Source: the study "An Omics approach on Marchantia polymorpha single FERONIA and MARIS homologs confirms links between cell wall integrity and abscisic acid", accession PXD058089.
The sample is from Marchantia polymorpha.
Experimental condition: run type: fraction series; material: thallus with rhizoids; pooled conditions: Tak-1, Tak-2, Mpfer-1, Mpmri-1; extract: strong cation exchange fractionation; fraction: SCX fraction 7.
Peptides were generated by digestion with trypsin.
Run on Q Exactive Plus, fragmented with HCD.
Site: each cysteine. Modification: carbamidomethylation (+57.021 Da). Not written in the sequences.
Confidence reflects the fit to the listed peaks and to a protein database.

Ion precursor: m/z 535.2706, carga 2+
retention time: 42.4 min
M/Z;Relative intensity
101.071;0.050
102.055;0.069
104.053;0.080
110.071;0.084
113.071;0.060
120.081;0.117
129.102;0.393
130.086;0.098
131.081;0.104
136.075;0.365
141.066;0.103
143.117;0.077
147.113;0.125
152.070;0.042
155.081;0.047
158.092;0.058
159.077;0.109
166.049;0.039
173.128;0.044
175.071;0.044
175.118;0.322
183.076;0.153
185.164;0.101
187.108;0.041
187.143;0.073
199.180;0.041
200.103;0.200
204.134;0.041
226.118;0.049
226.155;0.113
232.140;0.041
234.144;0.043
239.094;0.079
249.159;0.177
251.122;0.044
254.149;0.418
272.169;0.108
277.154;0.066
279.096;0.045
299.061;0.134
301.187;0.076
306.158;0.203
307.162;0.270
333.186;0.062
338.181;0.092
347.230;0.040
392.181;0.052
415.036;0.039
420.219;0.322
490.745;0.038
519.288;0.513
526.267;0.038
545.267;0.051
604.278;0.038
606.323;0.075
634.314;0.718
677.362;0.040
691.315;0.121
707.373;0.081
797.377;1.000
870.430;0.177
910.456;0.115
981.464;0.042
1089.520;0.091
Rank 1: AQYTMQLSK (fairly confident, 95%)
Modified residues: none
Intensity explained: 23%
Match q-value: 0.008
Taxon: Marchantia polymorpha
Observed mass: 1068.527 Da
Peak labels:
147.113: y1
234.144: y2
347.230: y3
606.323: y5
707.373: y6
870.430: y7
200.103: b2
129.102: y1-H2O
130.086: y1-NH3
981.464: y8-NH3
490.745: y8-H2O²⁺
183.076: b2-NH3
526.267: precursor-H2O²⁺
101.071: immonium Q
104.053: immonium M
136.075: immonium Y